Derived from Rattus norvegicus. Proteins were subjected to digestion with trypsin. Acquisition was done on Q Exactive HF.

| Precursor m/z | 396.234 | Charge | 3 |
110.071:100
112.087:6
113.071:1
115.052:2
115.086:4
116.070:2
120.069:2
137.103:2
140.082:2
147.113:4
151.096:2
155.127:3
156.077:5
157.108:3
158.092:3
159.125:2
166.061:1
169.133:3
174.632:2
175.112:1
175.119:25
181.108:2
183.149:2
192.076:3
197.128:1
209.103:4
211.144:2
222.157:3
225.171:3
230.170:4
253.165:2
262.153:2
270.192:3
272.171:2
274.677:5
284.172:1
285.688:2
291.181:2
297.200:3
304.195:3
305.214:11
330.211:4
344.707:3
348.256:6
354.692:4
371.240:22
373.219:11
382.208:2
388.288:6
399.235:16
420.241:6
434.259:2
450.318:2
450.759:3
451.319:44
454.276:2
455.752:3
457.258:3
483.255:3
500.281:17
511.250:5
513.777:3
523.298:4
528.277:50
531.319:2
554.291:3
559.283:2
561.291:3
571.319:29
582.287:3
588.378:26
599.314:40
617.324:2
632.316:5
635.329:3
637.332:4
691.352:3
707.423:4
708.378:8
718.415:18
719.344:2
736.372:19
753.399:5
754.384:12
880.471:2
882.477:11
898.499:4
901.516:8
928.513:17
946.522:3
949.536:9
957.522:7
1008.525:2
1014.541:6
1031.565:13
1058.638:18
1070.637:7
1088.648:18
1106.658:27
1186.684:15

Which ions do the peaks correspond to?
451.32 [y1] | 588.38 [y2] | 330.21 [y3^2] | 270.19 [b2] | 399.24 [b3] | 528.28 [b4] | 599.31 [b5] | 736.37 [b6] | 253.17 [b2-NH3] | 382.21 [b3-NH3] | 511.25 [b4-NH3] | 582.29 [b5-NH3] | 719.34 [b6-NH3] | 371.24 [a3] | 500.28 [a4] | 571.32 [a5] | 708.38 [a6] | 1186.68 [parent] | 181.11 [AH-CO internal] | 209.10 [AH internal] | 110.07 [imm. H] | 112.09 [imm. R-NH3] | 305.21 [tag ion]

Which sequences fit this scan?
RLEEAHK[+304.2071], firm

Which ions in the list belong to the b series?
b2, b3, b4, b5 and b6.

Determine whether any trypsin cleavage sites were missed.
1, on the C-terminal side of R1.

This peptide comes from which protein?
Spectrin beta chain (Sptbn1, A6JQC5), residues 1587 to 1593.